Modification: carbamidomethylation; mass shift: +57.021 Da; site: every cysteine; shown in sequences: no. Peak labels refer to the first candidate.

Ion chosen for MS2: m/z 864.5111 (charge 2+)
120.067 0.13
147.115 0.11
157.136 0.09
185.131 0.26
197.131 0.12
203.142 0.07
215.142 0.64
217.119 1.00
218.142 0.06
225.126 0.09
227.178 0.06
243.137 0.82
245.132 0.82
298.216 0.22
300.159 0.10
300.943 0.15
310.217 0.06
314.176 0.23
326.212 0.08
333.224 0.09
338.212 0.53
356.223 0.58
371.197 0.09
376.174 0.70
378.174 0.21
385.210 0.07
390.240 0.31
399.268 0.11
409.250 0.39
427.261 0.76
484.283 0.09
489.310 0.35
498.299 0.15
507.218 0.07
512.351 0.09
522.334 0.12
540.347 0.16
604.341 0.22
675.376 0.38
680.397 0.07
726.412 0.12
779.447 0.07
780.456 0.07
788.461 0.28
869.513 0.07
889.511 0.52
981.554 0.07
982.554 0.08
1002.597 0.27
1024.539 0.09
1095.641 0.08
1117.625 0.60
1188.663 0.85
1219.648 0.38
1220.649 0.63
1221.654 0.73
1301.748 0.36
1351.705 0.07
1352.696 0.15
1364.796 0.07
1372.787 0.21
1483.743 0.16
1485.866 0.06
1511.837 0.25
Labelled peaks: {"y1": 147.115, "int LA-CO": 157.136, "int LA": 185.131, "a2": 215.142, "b2-H2O": 225.126, "int IL": 227.178, "b2": 243.137, "int ILA": 298.216, "int LAD": 300.159, "b3-H2O": 338.212, "b3": 356.223, "int ALAD": 371.197, "y4": 390.240, "a4": 399.268, "b4-H2O": 409.250, "b4": 427.261, "y5": 489.310, "a5": 512.351, "b5-H2O": 522.334, "b5": 540.347, "y6": 604.341, "y7": 675.376, "b7": 726.412, "y8": 788.461, "y9": 889.511, "y10": 1002.597, "y11": 1117.625, "y12": 1188.663, "y13": 1301.748, "y14": 1372.787, "y15": 1485.866}
Call: EILALADLTLADVGSVK, highly likely
Theoretical neutral mass: 1726.9717 Da
Mass error: +20.8 ppm
Protein: RNA-binding transcriptional accessory protein (CKN69_05935, A0A2R8A344)
Organism: Carnobacterium divergens
Measured neutral mass: 1727.008 Da

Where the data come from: Experimental condition: material: bacterial cells; medium: meat simulation medium; time: exponential growth phase. The protein sample was treated with trypsin for digestion. Fragmentation: HCD; instrument: Q Exactive HF-X.